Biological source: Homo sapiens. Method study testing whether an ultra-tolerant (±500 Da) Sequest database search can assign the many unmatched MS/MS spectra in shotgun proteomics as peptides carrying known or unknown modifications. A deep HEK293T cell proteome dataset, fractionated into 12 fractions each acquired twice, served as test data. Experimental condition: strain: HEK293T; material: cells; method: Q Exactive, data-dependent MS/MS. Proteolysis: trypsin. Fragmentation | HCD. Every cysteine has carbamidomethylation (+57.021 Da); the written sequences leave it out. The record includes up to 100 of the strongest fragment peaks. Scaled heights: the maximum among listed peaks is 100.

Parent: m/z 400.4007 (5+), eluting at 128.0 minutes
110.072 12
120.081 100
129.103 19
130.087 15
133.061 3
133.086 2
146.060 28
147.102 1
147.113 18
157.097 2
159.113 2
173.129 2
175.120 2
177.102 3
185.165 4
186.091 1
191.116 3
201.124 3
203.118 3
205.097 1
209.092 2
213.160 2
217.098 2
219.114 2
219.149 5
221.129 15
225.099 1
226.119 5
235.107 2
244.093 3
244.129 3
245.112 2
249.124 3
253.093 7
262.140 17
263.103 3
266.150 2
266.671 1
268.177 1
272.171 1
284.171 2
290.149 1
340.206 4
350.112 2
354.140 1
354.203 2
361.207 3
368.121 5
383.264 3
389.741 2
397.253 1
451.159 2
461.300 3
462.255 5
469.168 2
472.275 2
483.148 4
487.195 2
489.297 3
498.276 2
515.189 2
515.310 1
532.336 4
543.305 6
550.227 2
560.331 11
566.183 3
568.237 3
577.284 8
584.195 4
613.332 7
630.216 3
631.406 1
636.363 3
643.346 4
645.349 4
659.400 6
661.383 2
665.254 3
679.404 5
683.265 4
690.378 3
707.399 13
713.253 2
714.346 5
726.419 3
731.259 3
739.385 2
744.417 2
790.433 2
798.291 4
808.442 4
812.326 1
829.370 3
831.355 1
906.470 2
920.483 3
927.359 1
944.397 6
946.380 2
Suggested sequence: KRGFAFVTFDDHDTVDK (confidence 99%)
Modified residues: none
Calculated monoisotopic mass: 1996.9643 Da
Bonds covered: 11 of 16
From protein: Heterogeneous nuclear ribonucleoprotein A3 (HNRNPA3, P51991)
Organism: Homo sapiens
Measured neutral mass: 1996.967 Da
Order taken from the database: K1-F4, V7-F9
Identified fragments: imm H 110.072, imm F 120.081, y1-H2O 129.103, y1-NH3 130.087, y1 147.113, internal VT-CO 173.129, internal GF-CO 177.102, internal FA-CO 191.116, internal VT 201.124, internal GF 205.097, internal FA 219.114, internal TF-CO 221.129, internal DH-CO 225.099, internal FD-CO 235.107, y2-H2O 244.129, y2-NH3 245.112, internal TF 249.124, internal DH 253.093, y2 262.140, internal FD 263.103, b2-NH3 268.177, internal HDT 354.140, b6++ 354.203, y3 361.207, internal DDH 368.121, a4 461.300, y4 462.255, internal DHDT 469.168, internal DDHD 483.148, b4 489.297, internal FDDH 515.189, a5 532.336, b5-NH3 543.305, b5 560.331, y5 577.284, a6 679.404, b6-NH3 690.378, b6 707.399, y6 714.346, y7 829.370, y8 944.397